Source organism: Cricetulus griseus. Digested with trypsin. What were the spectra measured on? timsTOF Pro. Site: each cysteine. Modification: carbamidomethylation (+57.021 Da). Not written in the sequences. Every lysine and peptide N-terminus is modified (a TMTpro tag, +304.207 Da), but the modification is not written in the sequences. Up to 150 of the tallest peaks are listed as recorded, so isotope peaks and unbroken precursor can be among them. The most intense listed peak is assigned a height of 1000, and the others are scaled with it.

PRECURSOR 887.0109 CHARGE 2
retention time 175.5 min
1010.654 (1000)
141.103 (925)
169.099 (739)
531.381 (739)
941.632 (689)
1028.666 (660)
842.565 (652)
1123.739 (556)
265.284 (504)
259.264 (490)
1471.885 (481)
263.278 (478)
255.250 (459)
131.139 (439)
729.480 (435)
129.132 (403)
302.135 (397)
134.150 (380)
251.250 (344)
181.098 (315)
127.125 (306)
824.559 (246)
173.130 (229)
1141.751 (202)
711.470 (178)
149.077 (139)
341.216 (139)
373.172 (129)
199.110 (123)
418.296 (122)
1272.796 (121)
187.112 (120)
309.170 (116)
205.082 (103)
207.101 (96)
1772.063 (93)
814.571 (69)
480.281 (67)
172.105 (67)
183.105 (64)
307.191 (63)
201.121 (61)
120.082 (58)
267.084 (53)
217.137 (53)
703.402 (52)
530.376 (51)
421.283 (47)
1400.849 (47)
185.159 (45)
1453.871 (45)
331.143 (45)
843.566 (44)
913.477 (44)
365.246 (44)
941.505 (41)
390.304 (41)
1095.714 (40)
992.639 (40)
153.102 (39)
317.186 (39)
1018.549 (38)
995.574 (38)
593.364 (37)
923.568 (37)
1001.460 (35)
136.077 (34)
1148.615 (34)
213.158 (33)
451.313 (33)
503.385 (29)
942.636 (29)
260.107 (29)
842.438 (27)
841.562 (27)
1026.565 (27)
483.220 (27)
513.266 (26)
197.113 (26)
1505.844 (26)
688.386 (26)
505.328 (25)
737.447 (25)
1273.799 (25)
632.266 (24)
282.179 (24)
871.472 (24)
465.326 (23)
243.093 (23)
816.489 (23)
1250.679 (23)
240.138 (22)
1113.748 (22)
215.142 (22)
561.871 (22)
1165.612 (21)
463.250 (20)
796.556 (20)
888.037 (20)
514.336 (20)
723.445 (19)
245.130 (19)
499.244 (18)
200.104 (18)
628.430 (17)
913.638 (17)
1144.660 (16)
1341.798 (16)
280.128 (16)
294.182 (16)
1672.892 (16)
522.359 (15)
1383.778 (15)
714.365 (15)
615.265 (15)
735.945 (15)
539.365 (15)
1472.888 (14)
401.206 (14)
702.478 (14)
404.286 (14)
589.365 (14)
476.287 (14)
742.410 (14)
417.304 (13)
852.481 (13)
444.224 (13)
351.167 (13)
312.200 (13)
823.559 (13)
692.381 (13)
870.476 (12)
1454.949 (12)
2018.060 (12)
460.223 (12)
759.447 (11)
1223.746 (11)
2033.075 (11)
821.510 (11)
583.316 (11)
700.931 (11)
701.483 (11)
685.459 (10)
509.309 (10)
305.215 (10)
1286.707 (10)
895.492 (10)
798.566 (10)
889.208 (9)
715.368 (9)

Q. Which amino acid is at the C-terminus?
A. D, aspartate.

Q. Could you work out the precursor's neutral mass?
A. 1772.007 Da, where the mass equals 2 times (m/z − 1.00728).

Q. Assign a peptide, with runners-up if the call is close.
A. LIPTLVSIMQAPAD [very strong, 99%]

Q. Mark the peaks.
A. 1010.654 b7-18, 531.381 b2, 941.632 b6, 1028.666 b7, 842.565 b5, 1123.739 b8-18, 1471.885 b11, 131.139 reporter, 729.480 b4, 129.132 reporter, 302.135 y3, 134.150 reporter, 127.125 reporter, 824.559 b5-18, 173.130 internal SI-28, 1141.751 b8, 711.470 b4-18, 373.172 y4, 418.296 b1, 1272.796 b9, 205.082 y2, 814.571 a5, 201.121 internal SI, 217.137 internal IM-28, 1400.849 b10, 1453.871 b11-18, 331.143 internal MQA, 843.566 b5 iso1, 390.304 a1, 213.158 internal LV, 503.385 a2, 942.636 b6 iso1, 260.107 internal MQ, 483.220 y5-18, 1273.799 b9 iso1, 632.266 y6, 1113.748 a8, 245.130 internal IM, 200.104 internal QA, 628.430 b3, 913.638 a6, 1472.888 b11 iso1, 444.224 internal IMQA, 460.223 internal SIMQ, 701.483 a4, 305.215 intact tag

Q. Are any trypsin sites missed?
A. It has none.